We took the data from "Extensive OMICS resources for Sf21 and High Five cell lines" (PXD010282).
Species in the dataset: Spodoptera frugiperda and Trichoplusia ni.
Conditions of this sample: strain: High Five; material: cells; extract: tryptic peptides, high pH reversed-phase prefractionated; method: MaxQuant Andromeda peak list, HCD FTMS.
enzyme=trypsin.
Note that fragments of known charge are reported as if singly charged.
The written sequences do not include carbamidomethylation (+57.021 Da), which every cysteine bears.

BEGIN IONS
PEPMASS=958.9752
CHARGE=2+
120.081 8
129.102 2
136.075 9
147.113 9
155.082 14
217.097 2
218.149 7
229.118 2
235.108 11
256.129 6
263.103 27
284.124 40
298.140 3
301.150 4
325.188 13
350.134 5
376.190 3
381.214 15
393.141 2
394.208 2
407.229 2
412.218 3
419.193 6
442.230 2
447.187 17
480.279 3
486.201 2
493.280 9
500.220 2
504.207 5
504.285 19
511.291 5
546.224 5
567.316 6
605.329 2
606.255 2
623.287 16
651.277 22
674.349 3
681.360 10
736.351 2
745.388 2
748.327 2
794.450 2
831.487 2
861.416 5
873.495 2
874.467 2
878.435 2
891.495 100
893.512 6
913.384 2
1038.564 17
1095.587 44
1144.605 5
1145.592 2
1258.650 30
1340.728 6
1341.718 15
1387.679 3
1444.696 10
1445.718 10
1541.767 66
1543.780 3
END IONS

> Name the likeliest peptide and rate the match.
FDIPGEYGFPLNSVYAK - confident, 99%

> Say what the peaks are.
mz,ion
120.08,imm F
129.10,y1-H2O
136.08,imm Y
147.11,y1
155.08,int. PG
218.15,y2
229.12,int. DI
235.11,a2
263.10,b2
284.12,int. PGE
301.15,int. NSV
325.19,int. PLN
350.13,int. GEY
376.19,b3
381.21,y3
412.22,int. PLNS
447.19,int. PGEY
480.28,y4
504.21,int. PGEYG
511.29,int. PLNSV
567.32,y5
651.28,int. PGEYGF
674.35,int. PLNSVY
681.36,y6
794.45,y7
873.50,y8-H2O
874.47,y8-NH3
891.50,y8
1038.56,y9
1095.59,y10
1258.65,y11
1387.68,y12
1444.70,y13
1541.77,y14

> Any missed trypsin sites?
No, none.

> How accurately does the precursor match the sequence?
The theoretical value, m/z 958.9751, yields a relative error of +0.1 ppm.

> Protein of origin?
Actin-related protein 2/3 complex subunit 3 (LOC118274446, D2Y5V5, Spodoptera frugiperda), residues 103 to 119 (shared; other genes: 1).